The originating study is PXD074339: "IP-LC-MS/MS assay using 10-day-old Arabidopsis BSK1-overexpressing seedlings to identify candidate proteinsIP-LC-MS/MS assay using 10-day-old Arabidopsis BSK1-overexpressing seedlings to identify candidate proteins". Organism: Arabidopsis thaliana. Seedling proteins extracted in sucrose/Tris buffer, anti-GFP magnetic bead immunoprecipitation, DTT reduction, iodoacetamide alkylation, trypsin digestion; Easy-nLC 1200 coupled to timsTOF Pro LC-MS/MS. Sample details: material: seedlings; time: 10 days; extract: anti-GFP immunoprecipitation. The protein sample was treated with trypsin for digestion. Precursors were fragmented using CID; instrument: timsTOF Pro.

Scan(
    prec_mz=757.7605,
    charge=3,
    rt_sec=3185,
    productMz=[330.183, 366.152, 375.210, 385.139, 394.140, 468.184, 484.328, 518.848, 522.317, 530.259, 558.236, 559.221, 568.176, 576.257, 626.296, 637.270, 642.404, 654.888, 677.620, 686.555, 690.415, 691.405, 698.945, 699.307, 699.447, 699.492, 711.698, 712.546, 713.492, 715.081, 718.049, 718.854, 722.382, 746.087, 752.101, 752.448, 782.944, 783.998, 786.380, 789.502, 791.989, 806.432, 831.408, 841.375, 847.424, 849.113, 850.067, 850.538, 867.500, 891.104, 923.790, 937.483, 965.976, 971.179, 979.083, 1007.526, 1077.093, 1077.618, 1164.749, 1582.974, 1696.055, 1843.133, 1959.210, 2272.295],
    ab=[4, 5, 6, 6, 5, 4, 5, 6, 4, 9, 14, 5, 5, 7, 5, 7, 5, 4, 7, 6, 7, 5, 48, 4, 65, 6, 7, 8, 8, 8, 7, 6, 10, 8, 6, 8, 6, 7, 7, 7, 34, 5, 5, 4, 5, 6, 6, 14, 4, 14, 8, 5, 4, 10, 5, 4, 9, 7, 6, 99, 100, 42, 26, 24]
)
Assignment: EANNFLWPFQLKAPLGGLKK
P(correct): 90%
PTMs: none | Chemical formula: C109H167N27O26 | Precursor mass error: +0.9 ppm | Explained intensity: 54%
Ion assignments: 375.210: internal NFL, 558.236: b5-H2O, 559.221: b5-NH3, 576.257: b5, 698.945: y13++, 699.447: y13++ isotope, 752.101: precursor-NH3+++, 791.989: y14++, 979.083: y17++, 1582.974: y14, 1696.055: y15, 1843.133: y16